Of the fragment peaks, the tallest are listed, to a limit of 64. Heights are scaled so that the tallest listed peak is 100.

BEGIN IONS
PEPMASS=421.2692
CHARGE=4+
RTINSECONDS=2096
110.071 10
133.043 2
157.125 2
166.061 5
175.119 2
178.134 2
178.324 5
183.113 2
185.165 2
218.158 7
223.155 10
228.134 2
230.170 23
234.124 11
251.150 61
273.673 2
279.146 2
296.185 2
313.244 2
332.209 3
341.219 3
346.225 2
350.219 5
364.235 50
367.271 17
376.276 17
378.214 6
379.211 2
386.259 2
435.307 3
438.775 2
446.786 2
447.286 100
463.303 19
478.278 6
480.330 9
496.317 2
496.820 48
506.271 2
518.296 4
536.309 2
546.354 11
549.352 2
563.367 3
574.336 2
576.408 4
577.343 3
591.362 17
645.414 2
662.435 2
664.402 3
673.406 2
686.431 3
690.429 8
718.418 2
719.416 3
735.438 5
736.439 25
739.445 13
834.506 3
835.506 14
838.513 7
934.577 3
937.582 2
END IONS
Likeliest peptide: LHIVQVVC(+57.02)K(+229.16)K(+229.16) [0.99]
PTMs: carbamidomethylation on C8, a TMT 6/10/11-plex tag on K9 and a TMT 6/10/11-plex tag on K10
Theoretical neutral mass: 1681.0479 Da
Mass error: -0.1 ppm
Intensity explained: 72%
Backbone bonds with an ion: 8 of 9
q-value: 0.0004
Species: Homo sapiens
Fragment matches: 110.071 is immonium H; 133.043 is immonium C(cam); 223.155 is a2; 228.134 is int. VQ; 230.170 is cleaved tag; 251.150 is b2; 296.185 is b5²⁺; 341.219 is int. IVQ; 346.225 is b3-H2O; 350.219 is int. HIV; 364.235 is b3; 367.271 is y2²⁺; 376.276 is y1; 435.307 is a4; 438.775 is y3-NH3²⁺; 447.286 is y3²⁺; 463.303 is b4; 478.278 is int. HIVQ; 496.820 is y4²⁺; 518.296 is int. C(+57.02)K(+229.16); 546.354 is y5²⁺; 563.367 is a5; 574.336 is b5-NH3; 591.362 is b5; 662.435 is a6; 673.406 is b6-NH3; 690.429 is b6

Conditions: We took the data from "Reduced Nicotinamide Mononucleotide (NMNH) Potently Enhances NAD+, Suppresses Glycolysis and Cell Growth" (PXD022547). Sample organism: Homo sapiens. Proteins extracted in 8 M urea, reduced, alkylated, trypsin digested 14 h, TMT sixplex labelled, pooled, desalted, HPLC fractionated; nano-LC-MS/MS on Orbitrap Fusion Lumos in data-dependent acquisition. Sample conditions: material: cultured cells. The protease here was trypsin. The fragmentation method was HCD, and the measurements were made on Orbitrap Fusion Lumos.